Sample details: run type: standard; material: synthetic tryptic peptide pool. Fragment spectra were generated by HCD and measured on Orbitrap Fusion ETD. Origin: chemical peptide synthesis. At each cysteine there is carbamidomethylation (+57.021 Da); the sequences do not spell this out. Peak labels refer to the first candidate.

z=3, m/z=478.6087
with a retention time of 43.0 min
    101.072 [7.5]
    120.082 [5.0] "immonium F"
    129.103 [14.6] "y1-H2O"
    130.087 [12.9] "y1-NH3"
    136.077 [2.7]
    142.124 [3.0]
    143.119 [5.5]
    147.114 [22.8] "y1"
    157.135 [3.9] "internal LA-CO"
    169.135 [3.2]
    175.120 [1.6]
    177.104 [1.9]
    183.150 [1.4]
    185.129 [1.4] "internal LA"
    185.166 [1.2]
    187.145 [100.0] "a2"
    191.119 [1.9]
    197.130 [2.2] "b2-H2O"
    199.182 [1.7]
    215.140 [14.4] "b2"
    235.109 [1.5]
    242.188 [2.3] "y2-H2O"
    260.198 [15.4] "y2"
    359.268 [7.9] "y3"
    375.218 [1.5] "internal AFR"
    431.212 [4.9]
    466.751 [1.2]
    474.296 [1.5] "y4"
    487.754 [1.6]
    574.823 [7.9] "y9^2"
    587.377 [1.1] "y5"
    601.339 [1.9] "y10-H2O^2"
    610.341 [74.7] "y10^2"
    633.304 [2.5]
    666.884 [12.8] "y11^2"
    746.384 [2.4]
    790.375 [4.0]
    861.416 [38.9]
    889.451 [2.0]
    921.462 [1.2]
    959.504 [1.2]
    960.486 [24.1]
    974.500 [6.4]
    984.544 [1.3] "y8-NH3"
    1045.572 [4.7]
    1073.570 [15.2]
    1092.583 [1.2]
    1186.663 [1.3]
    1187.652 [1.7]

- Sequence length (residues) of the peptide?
  The peptide has 12 residues.

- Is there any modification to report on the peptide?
  No, there is none to report.

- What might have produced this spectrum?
  TLAFREELDVLK
P(correct): 99%

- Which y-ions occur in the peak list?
  y1, y2, y3, y4, y5, y9, y10 and y11.